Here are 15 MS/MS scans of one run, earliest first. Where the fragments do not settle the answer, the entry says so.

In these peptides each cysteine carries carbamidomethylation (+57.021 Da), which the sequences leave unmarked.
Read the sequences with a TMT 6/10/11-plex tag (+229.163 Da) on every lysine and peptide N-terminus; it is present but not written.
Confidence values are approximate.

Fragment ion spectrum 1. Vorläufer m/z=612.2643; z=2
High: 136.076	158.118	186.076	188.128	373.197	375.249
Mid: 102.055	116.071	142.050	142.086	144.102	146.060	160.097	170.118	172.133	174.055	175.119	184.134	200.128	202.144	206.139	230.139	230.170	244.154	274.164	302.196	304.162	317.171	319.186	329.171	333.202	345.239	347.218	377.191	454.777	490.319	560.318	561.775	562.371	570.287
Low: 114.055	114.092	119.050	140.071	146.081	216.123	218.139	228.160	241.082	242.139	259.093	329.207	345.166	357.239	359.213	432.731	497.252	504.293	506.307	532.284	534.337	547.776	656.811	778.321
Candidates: not identified

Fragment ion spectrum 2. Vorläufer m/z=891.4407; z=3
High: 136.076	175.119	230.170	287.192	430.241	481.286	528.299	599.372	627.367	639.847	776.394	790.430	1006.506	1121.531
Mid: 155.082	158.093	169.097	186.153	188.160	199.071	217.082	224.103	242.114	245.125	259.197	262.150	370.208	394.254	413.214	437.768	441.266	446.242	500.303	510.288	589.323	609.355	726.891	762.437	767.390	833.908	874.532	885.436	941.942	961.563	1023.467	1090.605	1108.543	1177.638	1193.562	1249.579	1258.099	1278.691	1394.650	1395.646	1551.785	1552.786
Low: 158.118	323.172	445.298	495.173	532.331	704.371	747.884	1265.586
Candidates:
  GPGSVYTDDGSETSESSKPASR	confident
Cleavages seen: 18 of 21
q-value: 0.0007
Source protein: Uncharacterized protein C4orf54 homolog (E0CYV9)
Location: 766-787
Peak assignments:
mz,ion
175.119,y(1)
262.150,y(2)
430.241,y(4)
394.254,y(5)++
874.532,y(6)
437.768,y(6)++
961.563,y(7)
481.286,y(7)++
1090.605,y(8)
1177.638,y(9)
589.323,y(9)++
1278.691,y(10)
639.847,y(10)++
704.371,y(11)++
747.884,y(12)++
1551.785,y(13)
776.394,y(13)++
833.908,y(14)++
941.942,y(16)++
1193.562,y(21)++
287.192,b(1)
441.266,b(3)
528.299,b(4)
627.367,b(5)
790.430,b(6)
1006.506,b(8)
1121.531,b(9)
1265.586,b(11)
158.093,y(1)-NH3
245.125,y(2)-NH3
413.214,y(4)-NH3
767.390,y(13)-H2O++
510.288,b(4)-H2O
609.355,b(5)-H2O
259.197,a(1)
500.303,a(4)
599.372,a(5)
762.437,a(6)
885.436,precursor-H2O+++
155.082,internal-PG
169.097,internal-PA
199.071,internal-TD-H2O
217.082,internal-TD
224.103,internal-PGS-H2O
242.114,internal-PGS
445.298,internal-SK
495.173,internal-YTDD
532.331,internal-SSK
136.076,imm(Y)
230.170,intact tag
1552.786,y(13) isotope

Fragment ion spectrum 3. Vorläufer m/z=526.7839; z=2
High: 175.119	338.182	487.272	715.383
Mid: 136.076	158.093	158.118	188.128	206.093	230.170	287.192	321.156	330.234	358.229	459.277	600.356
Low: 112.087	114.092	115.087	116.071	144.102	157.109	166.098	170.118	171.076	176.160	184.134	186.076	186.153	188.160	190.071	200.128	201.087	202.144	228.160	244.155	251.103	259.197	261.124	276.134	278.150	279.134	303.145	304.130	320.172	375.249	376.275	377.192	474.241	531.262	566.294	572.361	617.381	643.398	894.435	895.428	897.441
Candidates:
  GAELDYR	confident
Cleavages seen: 6 of 6
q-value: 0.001
Source protein: Tubulin-specific chaperone E (Tbce, Q8CIV8)
Location: 377-383
Peak assignments:
mz,ion
175.119,y(1)
338.182,y(2)
566.294,y(4)
287.192,b(1)
358.229,b(2)
487.272,b(3)
600.356,b(4)
715.383,b(5)
157.109,y(1)-H2O
158.093,y(1)-NH3
320.172,y(2)-H2O
321.156,y(2)-NH3
259.197,a(1)
330.234,a(2)
459.277,a(3)
572.361,a(4)
201.087,internal-AE
112.087,imm(R-NH3)
136.076,imm(Y)
230.170,intact tag

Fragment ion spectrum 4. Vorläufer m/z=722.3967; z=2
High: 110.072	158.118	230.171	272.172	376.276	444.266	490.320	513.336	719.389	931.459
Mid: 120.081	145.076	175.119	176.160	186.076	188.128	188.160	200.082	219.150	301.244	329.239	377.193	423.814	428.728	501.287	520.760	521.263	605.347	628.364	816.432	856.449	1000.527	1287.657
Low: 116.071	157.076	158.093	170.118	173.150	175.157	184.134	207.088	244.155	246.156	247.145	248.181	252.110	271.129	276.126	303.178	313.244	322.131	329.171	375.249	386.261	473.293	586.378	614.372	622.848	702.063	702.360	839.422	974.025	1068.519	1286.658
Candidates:
  VDGLSDDHK	confident
Cleavages seen: 7 of 8
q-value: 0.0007
Peak assignments:
mz,ion
376.276,y(1)
513.336,y(2)
628.364,y(3)
1000.527,y(7)
329.239,b(1)
444.266,b(2)
501.287,b(3)
614.372,b(4)
816.432,b(6)
931.459,b(7)
1068.519,b(8)
301.244,a(1)
473.293,a(3)
586.378,a(4)
110.072,imm(H)
230.171,intact tag

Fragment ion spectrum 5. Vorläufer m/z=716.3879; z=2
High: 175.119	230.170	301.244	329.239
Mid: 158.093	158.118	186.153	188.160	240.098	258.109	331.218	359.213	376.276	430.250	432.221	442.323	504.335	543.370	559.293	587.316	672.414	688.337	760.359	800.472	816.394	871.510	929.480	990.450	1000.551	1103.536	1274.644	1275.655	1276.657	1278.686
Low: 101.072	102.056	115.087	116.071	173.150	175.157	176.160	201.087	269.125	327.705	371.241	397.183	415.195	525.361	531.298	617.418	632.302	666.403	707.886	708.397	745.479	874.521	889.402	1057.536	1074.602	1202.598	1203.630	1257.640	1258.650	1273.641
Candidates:
  VLTEQAEQER	confident
Cleavages seen: 8 of 9
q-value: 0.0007
Source protein: UPF0415 protein C7orf25 homolog (Q91WD4)
Location: 275-284
Peak assignments:
mz,ion
175.119,y(1)
432.221,y(3)
632.302,y(5)
760.359,y(6)
889.402,y(7)
990.450,y(8)
1103.536,y(9)
329.239,b(1)
442.323,b(2)
543.370,b(3)
672.414,b(4)
800.472,b(5)
871.510,b(6)
1000.551,b(7)
158.093,y(1)-NH3
415.195,y(3)-NH3
525.361,b(3)-H2O
301.244,a(1)
101.072,imm(Q)
102.056,imm(E)
230.170,intact tag

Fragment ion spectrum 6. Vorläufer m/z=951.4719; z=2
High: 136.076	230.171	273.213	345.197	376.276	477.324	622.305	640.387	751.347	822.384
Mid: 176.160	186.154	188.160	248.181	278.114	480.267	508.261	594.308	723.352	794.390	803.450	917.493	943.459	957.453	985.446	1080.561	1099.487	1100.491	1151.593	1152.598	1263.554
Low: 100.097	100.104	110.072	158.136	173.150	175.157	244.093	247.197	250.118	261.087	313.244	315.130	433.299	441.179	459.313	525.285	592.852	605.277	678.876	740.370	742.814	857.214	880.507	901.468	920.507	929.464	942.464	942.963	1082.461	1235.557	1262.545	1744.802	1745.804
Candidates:
  DYNEAYNYYTK	confident
Cleavages seen: 10 of 10
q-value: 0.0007
Source protein: DnaJ homolog subfamily C member 7 (Dnajc7, Q9QYI3)
Location: 43-53
Peak assignments:
mz,ion
376.276,y(1)
477.324,y(2)
640.387,y(3)
803.450,y(4)
917.493,y(5)
1080.561,y(6)
1151.593,y(7)
345.197,b(1)
508.261,b(2)
622.305,b(3)
751.347,b(4)
822.384,b(5)
985.446,b(6)
1099.487,b(7)
1262.545,b(8)
459.313,y(2)-H2O
605.277,b(3)-NH3
1082.461,b(7)-NH3
480.267,a(2)
594.308,a(3)
723.352,a(4)
794.390,a(5)
957.453,a(6)
942.464,precursor-H2O++
942.963,precursor-NH3++
244.093,internal-NE
250.118,internal-YN-CO
278.114,internal-YN
315.130,internal-NEA
441.179,internal-YNY
136.076,imm(Y)
230.171,intact tag
943.459,precursor-NH3++ isotope
1100.491,b(7) isotope
1152.598,y(7) isotope
1263.554,b(8) isotope

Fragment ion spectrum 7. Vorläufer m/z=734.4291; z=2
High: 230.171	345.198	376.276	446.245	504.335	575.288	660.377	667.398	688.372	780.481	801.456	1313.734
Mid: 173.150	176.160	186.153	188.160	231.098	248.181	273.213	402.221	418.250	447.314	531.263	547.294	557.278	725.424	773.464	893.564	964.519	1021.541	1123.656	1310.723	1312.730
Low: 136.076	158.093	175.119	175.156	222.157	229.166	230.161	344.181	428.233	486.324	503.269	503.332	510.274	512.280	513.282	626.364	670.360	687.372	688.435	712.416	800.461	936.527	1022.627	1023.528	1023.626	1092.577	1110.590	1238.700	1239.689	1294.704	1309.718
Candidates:
  DTELIYGAK	confident
Cleavages seen: 8 of 8
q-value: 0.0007
Peak assignments:
mz,ion
376.276,y(1)
447.314,y(2)
504.335,y(3)
667.398,y(4)
780.481,y(5)
893.564,y(6)
1123.656,y(8)
345.198,b(1)
446.245,b(2)
575.288,b(3)
688.372,b(4)
801.456,b(5)
964.519,b(6)
1021.541,b(7)
1092.577,b(8)
486.324,y(3)-H2O
428.233,b(2)-H2O
557.278,b(3)-H2O
670.360,b(4)-H2O
418.250,a(2)
547.294,a(3)
660.377,a(4)
773.464,a(5)
936.527,a(6)
725.424,precursor-H2O++
231.098,internal-TE
344.181,internal-TEL
136.076,imm(Y)
230.171,intact tag

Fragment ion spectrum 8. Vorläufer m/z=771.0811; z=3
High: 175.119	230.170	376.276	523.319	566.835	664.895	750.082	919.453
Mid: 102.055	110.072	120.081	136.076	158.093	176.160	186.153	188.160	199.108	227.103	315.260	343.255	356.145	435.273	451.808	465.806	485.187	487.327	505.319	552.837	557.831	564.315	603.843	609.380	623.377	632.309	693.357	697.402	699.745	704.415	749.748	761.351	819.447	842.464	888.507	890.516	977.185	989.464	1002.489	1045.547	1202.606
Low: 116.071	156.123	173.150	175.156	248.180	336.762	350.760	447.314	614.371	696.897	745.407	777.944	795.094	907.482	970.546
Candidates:
  LKTEDSLM(ox)PEEEFLR	confident
Cleavages seen: 11 of 14
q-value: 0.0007
Source protein: Splicing factor 3A subunit 1 (Sf3a1, Q8K4Z5)
Location: 683-697
Peak assignments:
mz,ion
175.119,y(1)
435.273,y(3)
564.315,y(4)
693.357,y(5)
919.453,y(7)
343.255,b(1)
350.760,b(2)++
465.806,b(4)++
523.319,b(5)++
566.835,b(6)++
623.377,b(7)++
696.897,b(8)++
158.093,y(1)-NH3
1002.489,y(8)-CH4SO
1202.606,y(10)-CH4SO
557.831,b(6)-H2O++
614.371,b(7)-H2O++
315.260,a(1)
749.748,precursor-CH4SO+++
356.145,internal-PEE
485.187,internal-PEEE
102.055,imm(E)
120.081,imm(F)
230.170,intact tag
697.402,b(8)++ isotope
750.082,precursor-CH4SO+++ isotope

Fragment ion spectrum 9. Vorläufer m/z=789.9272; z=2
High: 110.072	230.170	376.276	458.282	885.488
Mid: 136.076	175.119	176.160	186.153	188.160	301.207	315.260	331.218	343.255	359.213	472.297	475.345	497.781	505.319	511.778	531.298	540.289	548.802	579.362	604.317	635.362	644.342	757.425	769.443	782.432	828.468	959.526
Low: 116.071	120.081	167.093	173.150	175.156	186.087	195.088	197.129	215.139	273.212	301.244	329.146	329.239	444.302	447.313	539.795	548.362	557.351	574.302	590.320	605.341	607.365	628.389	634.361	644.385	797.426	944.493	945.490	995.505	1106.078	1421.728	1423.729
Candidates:
  ELYFYEEK	confident
Cleavages seen: 7 of 7
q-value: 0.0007
Source protein: Transcription initiation factor TFIID subunit 6 (Taf6, Q62311)
Location: 103-110
Peak assignments:
mz,ion
376.276,y(1)
505.319,y(2)
634.361,y(3)
797.426,y(4)
944.493,y(5)
359.213,b(1)
472.297,b(2)
635.362,b(3)
782.432,b(4)
945.490,b(5)
331.218,a(1)
444.302,a(2)
607.365,a(3)
120.081,imm(F)
136.076,imm(Y)
230.170,intact tag

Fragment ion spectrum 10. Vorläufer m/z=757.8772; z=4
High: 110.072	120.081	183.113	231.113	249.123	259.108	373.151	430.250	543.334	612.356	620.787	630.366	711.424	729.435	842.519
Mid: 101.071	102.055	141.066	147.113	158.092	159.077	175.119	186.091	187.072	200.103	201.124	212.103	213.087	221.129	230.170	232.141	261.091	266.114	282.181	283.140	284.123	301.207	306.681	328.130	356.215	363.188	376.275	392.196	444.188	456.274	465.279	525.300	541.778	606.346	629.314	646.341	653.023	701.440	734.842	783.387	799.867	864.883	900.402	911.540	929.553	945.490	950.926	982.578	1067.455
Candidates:
  AELSVLSAQTAMEVEGVGEDEEHRGR	confident
Cleavages seen: 16 of 25
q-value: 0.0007
Source protein: Striated muscle-specific serine/threonine-protein kinase (Speg, Q62407)
Location: 1575-1600
Peak assignments:
mz,ion
175.119,y(1)
232.141,y(2)
525.300,y(4)
783.387,y(6)
392.196,y(6)++
620.787,y(11)++
734.842,y(13)++
864.883,y(15)++
900.402,y(16)++
950.926,y(17)++
301.207,b(1)
430.250,b(2)
543.334,b(3)
630.366,b(4)
729.435,b(5)
842.519,b(6)
929.553,b(7)
158.092,y(1)-NH3
1067.455,y(9)-NH3
612.356,b(4)-H2O
711.424,b(5)-H2O
911.540,b(7)-H2O
982.578,b(8)-H2O
701.440,a(5)
141.066,internal-SA-H2O
159.077,internal-SA
183.113,internal-LS-H2O
187.072,internal-EG
200.103,internal-AQ
201.124,internal-LS
261.091,internal-ME
101.071,imm(Q)
102.055,imm(E)
110.072,imm(H)
230.170,intact tag

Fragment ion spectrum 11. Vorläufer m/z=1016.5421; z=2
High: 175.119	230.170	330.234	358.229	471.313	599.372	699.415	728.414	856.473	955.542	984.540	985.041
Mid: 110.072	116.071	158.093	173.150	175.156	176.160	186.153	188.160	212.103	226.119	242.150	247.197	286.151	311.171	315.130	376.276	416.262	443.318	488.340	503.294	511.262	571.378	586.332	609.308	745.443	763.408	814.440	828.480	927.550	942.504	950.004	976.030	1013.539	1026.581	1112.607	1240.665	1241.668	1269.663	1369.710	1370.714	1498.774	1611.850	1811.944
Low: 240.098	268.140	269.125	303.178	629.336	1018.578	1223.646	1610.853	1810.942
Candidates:
  QLQEQVAQDLM(ox)SLQR	confident
Cleavages seen: 12 of 14
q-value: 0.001
Source protein: Nesprin-2 (Syne2, Q6ZWQ0)
Location: 6740-6754
Peak assignments:
mz,ion
175.119,y(1)
303.178,y(2)
416.262,y(3)
503.294,y(4)
763.408,y(6)
358.229,b(1)
471.313,b(2)
599.372,b(3)
728.414,b(4)
856.473,b(5)
955.542,b(6)
1026.581,b(7)
1269.663,b(9)
158.093,y(1)-NH3
286.151,y(2)-NH3
586.332,y(5)-CH4SO
699.415,y(6)-CH4SO
814.440,y(7)-CH4SO
942.504,y(8)-CH4SO
1013.539,y(9)-CH4SO
1112.607,y(10)-CH4SO
1240.665,y(11)-CH4SO
1369.710,y(12)-CH4SO
1610.853,y(14)-CH4SO
330.234,a(1)
443.318,a(2)
571.378,a(3)
828.480,a(5)
927.550,a(6)
1241.668,a(9)
984.540,precursor-CH4SO++
242.150,internal-LQ
315.130,internal-AQD
230.170,intact tag
985.041,precursor-CH4SO++ isotope
1370.714,y(12)-CH4SO isotope
1611.850,y(14)-CH4SO isotope

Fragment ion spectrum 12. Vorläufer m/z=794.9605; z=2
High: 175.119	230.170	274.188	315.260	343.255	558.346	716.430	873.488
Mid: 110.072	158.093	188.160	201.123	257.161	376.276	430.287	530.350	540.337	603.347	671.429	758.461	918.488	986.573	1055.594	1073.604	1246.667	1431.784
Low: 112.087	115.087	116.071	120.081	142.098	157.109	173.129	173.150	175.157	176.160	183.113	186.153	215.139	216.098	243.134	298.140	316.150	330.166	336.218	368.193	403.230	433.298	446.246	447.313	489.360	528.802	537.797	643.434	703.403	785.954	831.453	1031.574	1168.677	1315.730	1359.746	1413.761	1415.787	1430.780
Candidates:
  ISQLSDLSLEVR	confident
Cleavages seen: 11 of 11
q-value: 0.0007
Source protein: Hemicentin-2 (Hmcn2, A2AJ76)
Location: 565-576
Peak assignments:
mz,ion
175.119,y(1)
274.188,y(2)
403.230,y(3)
603.347,y(5)
716.430,y(6)
831.453,y(7)
918.488,y(8)
1031.574,y(9)
1246.667,y(11)
343.255,b(1)
430.287,b(2)
558.346,b(3)
671.429,b(4)
758.461,b(5)
873.488,b(6)
986.573,b(7)
1073.604,b(8)
1315.730,b(10)
157.109,y(1)-H2O
158.093,y(1)-NH3
257.161,y(2)-NH3
540.337,b(3)-H2O
1055.594,b(8)-H2O
1168.677,b(9)-H2O
315.260,a(1)
530.350,a(3)
643.434,a(4)
785.954,precursor-H2O++
173.129,internal-LS-CO
183.113,internal-LS-H2O
201.123,internal-LS
215.139,internal-LE-CO
216.098,internal-SQ
243.134,internal-LE
298.140,internal-LSD-H2O
316.150,internal-LSD
330.166,internal-SLE
112.087,imm(R-NH3)
230.170,intact tag

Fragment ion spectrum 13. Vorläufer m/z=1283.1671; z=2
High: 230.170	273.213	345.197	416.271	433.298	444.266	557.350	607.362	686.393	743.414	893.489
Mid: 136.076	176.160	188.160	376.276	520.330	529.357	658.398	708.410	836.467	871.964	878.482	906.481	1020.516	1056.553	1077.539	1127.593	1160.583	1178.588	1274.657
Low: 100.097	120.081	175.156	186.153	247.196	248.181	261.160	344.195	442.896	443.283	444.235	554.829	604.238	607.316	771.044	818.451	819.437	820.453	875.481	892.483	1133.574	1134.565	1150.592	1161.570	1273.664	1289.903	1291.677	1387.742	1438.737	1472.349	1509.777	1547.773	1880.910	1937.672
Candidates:
  DVLEGYNGTIFAYGQTSSGK	confident
Cleavages seen: 19 of 19
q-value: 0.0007
Peak assignments:
mz,ion
376.276,y(1)
433.298,y(2)
520.330,y(3)
607.362,y(4)
708.410,y(5)
836.467,y(6)
893.489,y(7)
1056.553,y(8)
1127.593,y(9)
1274.657,y(10)
1387.742,y(11)
345.197,b(1)
444.266,b(2)
557.350,b(3)
686.393,b(4)
743.414,b(5)
906.481,b(6)
1020.516,b(7)
1077.539,b(8)
1178.588,b(9)
1291.677,b(10)
1438.737,b(11)
1509.777,b(12)
818.451,y(6)-H2O
819.437,y(6)-NH3
875.481,y(7)-H2O
1160.583,b(9)-H2O
1161.570,b(9)-NH3
1273.664,b(10)-H2O
416.271,a(2)
529.357,a(3)
658.398,a(4)
878.482,a(6)
1150.592,a(9)
261.160,internal-IF
120.081,imm(F)
136.076,imm(Y)
230.170,intact tag

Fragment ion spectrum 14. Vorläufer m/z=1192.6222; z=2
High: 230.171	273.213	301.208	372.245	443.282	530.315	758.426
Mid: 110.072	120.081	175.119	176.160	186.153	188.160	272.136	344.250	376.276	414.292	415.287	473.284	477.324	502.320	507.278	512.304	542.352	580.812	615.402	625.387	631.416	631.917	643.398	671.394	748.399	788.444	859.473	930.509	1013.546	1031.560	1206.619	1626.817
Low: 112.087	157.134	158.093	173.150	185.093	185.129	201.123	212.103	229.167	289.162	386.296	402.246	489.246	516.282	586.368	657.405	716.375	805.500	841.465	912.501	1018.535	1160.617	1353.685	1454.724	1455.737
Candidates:
  AAASLDTATFSTTEMALALNR	confident
Cleavages seen: 18 of 20
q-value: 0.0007
Source protein: Ryanodine receptor 1 (Ryr1, E9PZQ0)
Location: 2533-2553
Peak assignments:
mz,ion
175.119,y(1)
289.162,y(2)
402.246,y(3)
473.284,y(4)
586.368,y(5)
657.405,y(6)
788.444,y(7)
1018.535,y(9)
1206.619,y(11)
1353.685,y(12)
1454.724,y(13)
1626.817,y(15)
301.208,b(1)
372.245,b(2)
443.282,b(3)
530.315,b(4)
643.398,b(5)
758.426,b(6)
859.473,b(7)
930.509,b(8)
1031.560,b(9)
158.093,y(1)-NH3
272.136,y(2)-NH3
512.304,b(4)-H2O
625.387,b(5)-H2O
841.465,b(7)-H2O
912.501,b(8)-H2O
1013.546,b(9)-H2O
1160.617,b(10)-H2O
273.213,a(1)
344.250,a(2)
415.287,a(3)
502.320,a(4)
615.402,a(5)
157.134,internal-AL-CO
185.129,internal-AL
201.123,internal-SL
112.087,imm(R-NH3)
120.081,imm(F)
230.171,intact tag
1455.737,y(13) isotope

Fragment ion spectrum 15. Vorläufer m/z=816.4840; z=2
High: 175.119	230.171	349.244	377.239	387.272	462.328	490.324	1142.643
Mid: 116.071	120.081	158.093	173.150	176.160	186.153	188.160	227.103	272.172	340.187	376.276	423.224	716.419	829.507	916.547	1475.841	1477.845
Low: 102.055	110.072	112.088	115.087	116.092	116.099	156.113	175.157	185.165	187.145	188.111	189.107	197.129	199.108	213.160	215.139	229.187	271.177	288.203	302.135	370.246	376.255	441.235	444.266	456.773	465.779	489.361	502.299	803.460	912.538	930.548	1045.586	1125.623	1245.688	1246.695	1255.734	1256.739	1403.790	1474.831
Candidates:
  FIPEITISDVLR	confident
Cleavages seen: 10 of 11
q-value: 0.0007
Source protein: L-2-hydroxyglutarate dehydrogenase, mitochondrial (L2hgdh, Q91YP0)
Location: 389-400
Peak assignments:
mz,ion
175.119,y(1)
288.203,y(2)
387.272,y(3)
502.299,y(4)
803.460,y(7)
916.547,y(8)
1045.586,y(9)
1142.643,y(10)
1255.734,y(11)
377.239,b(1)
490.324,b(2)
716.419,b(4)
829.507,b(5)
930.548,b(6)
1245.688,b(9)
158.093,y(1)-NH3
271.177,y(2)-NH3
370.246,y(3)-NH3
1125.623,y(10)-NH3
912.538,b(6)-H2O
349.244,a(1)
462.328,a(2)
185.165,internal-VL-CO
187.145,internal-IT-CO
197.129,internal-IT-H2O
199.108,internal-PE-CO
213.160,internal-VL
215.139,internal-IT
227.103,internal-PE
302.135,internal-SDV
340.187,internal-IPE
441.235,internal-PEIT
102.055,imm(E)
112.088,imm(R-NH3)
120.081,imm(F)
230.171,intact tag
1246.695,b(9) isotope
1256.739,y(11) isotope

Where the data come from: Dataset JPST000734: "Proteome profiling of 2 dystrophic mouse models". The sample analysed here came from Mus musculus. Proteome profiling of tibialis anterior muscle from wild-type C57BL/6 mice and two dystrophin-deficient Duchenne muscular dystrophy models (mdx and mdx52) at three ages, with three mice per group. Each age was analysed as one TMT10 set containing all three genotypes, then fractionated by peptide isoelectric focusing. Experimental condition: strain: C57BL/6 background; material: tibialis anterior muscle; health: mixed: healthy and Duchenne muscular dystrophy models; time: 16 weeks of age; multiplexed genotypes: wild type, mdx, mdx52 (3 mice each); fraction: IEF fraction 35. Protein cleavage by trypsin. Spectra were acquired by HCD fragmentation; the instrument was Q Exactive.